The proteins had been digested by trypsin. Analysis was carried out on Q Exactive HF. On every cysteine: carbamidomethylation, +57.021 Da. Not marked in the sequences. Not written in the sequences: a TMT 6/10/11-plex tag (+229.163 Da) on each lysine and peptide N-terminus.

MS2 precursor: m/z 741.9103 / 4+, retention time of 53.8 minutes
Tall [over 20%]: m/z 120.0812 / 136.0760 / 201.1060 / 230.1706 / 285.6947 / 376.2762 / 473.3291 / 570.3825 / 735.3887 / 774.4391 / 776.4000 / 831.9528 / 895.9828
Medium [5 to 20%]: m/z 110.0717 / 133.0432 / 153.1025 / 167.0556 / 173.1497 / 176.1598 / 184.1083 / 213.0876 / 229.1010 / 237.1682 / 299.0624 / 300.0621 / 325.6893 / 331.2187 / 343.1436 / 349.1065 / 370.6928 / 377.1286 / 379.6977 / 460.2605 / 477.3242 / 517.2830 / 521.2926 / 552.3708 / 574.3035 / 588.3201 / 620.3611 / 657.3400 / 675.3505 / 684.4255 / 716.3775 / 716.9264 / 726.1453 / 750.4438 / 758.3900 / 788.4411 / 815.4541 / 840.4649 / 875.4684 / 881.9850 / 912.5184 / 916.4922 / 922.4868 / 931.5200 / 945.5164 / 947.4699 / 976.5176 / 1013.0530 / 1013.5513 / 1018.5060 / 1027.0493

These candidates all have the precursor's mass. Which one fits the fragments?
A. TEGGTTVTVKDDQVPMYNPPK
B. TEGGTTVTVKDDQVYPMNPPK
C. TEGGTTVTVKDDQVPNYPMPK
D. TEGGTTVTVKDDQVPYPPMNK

Selected: B, TEGGTTVTVKDDQVYPMNPPK. Matching b and y ions: 19 for A, 21 for B, 16 for C and 15 for D.

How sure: confident
Peak identities: 376.28 (y1); 473.33 (y2); 237.17 (y2++); 570.38 (y3); 285.69 (y3++); 684.43 (y4); 912.52 (y6); 331.22 (b1); 460.26 (b2); 517.28 (b3); 574.30 (b4); 675.35 (b5); 776.40 (b6); 875.47 (b7); 976.52 (b8); 716.93 (b10++); 774.44 (b11++); 831.95 (b12++); 895.98 (b13++); 945.52 (b14++); 1027.05 (b15++); 552.37 (y3-H2O); 657.34 (b5-H2O); 758.39 (b6-H2O); 201.11 (internal-PM-CO); 229.10 (internal-PM); 343.14 (internal-PMN); 588.32 (internal-KDD); 716.38 (internal-KDDQ); 136.08 (immonium Y); 230.17 (whole tag)